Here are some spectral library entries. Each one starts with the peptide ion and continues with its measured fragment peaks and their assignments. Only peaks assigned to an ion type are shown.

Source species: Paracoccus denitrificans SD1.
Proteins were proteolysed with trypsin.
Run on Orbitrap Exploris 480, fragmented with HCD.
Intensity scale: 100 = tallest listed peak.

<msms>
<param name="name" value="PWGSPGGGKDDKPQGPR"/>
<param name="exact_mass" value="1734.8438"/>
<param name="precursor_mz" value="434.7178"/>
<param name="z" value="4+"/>
<mz_values>159.092 175.119 256.145 277.656 399.217 428.194 436.893 554.303 577.798 606.314 654.836 698.353 726.861 727.364</mz_values>
<intensity_values>47.7 38.7 29.2 29.2 12.2 16.8 100.0 51.0 13.4 28.5 84.7 16.7 23.4 23.6</intensity_values>
<ann>"imm W" "y1" "a2" "y5(2+)" "y7(2+)" "b4" "y13(3+)" "y5" "y11(2+)" "y12(2+)" "y13(2+)" "y14(2+)" "y15(2+)" "y15(2+) 13C"</ann>
</msms>
Probability correct: 0.99

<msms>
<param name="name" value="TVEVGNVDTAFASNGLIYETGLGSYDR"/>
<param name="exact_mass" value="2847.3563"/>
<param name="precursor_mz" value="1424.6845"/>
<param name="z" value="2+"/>
<mz_values>201.123 330.165 429.234 453.208 540.241 582.288 583.273 597.263 600.301 681.355 682.344 699.365 710.346 767.366 868.416 968.464 986.474 997.453 1160.521 1273.611 1274.598 1386.687 1443.715 1445.662 1557.758 1644.792 1715.826 1862.900 1933.944 2131.982 2150.005</mz_values>
<intensity_values>23.2 34.3 10.3 10.3 13.2 11.4 13.2 53.4 13.1 13.1 15.7 22.3 11.2 43.7 48.2 12.5 12.7 42.7 100.0 45.4 20.3 14.3 42.9 9.1 30.0 64.1 69.7 60.3 34.4 9.0 53.1</intensity_values>
<ann>"b2" "b3" "b4" "y3" "y4" "b6-18" "b6-17" "y5" "b6" "b7-18" "b7-17" "b7" "y6" "y7" "y8" "b10-18" "b10" "y9" "y10" "y11" "b13-17" "y12" "y13" "b15-17" "y14" "y15" "y16" "y17" "y18" "y20-18" "y20"</ann>
</msms>
Probability correct: 0.99

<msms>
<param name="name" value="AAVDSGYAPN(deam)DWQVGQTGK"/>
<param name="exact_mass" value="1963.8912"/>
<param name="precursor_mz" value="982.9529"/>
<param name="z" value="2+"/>
<mz_values>136.076 143.081 204.134 305.182 308.122 357.175 379.160 423.151 490.261 501.229 589.328 615.790 646.288 651.307 664.292 707.338 717.313 735.328 741.320 903.468 1018.495 1133.525 1212.568 1230.575 1301.611 1464.680 1521.686 1608.737 1723.755</mz_values>
<intensity_values>3.9 4.6 3.9 7.9 3.9 5.5 4.1 3.3 19.5 5.4 11.9 10.7 4.2 3.3 10.3 3.3 3.5 7.6 7.5 12.9 9.1 12.9 8.1 100.0 23.8 5.7 6.4 3.6 3.3</intensity_values>
<ann>"imm Y" "b2" "y2" "y3" "int(SGY)" "b4" "int(SGYA)" "int(DSGY)" "y5" "b6" "y6" "y11(2+)" "b7-18" "y12(2+)" "b7" "a8" "b8-18" "b8" "int(PN(deam)DWQV)" "y8" "y9" "y10" "y11-18" "y11" "y12" "y13" "y14" "y15" "y16"</ann>
</msms>
Probability correct: 0.99

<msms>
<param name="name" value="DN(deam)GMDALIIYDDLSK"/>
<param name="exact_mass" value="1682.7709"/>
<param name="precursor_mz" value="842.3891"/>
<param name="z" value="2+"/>
<mz_values>157.134 185.128 231.061 234.145 288.082 300.155 304.096 347.229 394.125 419.123 462.257 507.208 516.139 534.149 577.281 605.185 700.255 718.268 740.345 831.351 853.429 966.514 1079.597 1150.639 1265.663</mz_values>
<intensity_values>26.8 31.6 22.9 17.7 68.5 9.0 12.7 11.9 10.3 13.1 18.2 13.9 11.5 13.5 20.9 21.9 9.2 24.8 64.8 7.9 100.0 94.8 44.3 23.8 38.3</intensity_values>
<ann>"int(AL-28)" "int(AL)" "b2" "y2" "b3" "int(DAL)" "int(N(deam)GM)" "y3" "int(YDD)" "b4" "y4" "int(IYDD)" "b5-18" "b5" "y5" "b6" "b7-18" "b7" "y6" "b8" "y7" "y8" "y9" "y10" "y11"</ann>
</msms>
Probability correct: 0.98

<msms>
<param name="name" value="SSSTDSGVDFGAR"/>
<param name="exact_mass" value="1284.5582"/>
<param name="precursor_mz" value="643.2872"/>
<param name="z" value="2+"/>
<mz_values>129.066 147.076 157.061 161.092 171.076 175.071 175.119 189.087 217.082 244.092 286.104 303.178 304.113 345.139 450.246 503.732 547.247 565.273 664.340 721.362 790.381 808.395 923.420 1024.466 1111.497</mz_values>
<intensity_values>20.4 39.6 21.0 13.1 24.5 44.7 23.3 18.5 5.2 36.5 19.6 17.4 15.7 18.0 50.8 4.9 6.9 52.8 19.4 67.3 4.7 100.0 87.6 39.6 36.2</intensity_values>
<ann>"int(GA)" "a2" "b2-18" "int(ST-28)" "int(ST-18)" "b2" "y1" "int(ST)" "int(TD)" "b3-18" "int(STD-18)" "y3" "int(STD)" "b4-18" "y4" "y10-18(2+)" "y11-18(2+)" "y5" "y6" "y7" "y8-18" "y8" "y9" "y10" "y11"</ann>
</msms>
Probability correct: 0.99